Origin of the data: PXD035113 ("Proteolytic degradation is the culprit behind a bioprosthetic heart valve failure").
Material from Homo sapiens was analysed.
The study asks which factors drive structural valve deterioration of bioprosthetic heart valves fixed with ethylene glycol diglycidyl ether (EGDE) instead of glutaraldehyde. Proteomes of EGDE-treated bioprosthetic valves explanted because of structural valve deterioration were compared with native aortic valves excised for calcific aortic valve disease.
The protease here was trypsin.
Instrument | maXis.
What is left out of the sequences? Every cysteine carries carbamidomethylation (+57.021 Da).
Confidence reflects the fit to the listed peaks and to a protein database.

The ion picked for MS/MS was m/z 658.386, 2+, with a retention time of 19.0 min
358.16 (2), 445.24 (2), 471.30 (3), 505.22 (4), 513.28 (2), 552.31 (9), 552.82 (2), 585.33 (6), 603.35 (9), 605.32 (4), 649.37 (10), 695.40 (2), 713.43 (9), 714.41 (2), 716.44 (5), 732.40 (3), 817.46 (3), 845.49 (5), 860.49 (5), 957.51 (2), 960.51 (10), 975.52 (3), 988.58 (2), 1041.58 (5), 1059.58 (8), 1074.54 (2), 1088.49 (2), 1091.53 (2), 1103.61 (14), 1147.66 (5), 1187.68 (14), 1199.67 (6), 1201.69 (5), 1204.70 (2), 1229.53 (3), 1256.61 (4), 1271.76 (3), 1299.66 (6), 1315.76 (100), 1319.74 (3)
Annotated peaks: none
Assignment: none found
Precursor neutral mass: 1314.757 Da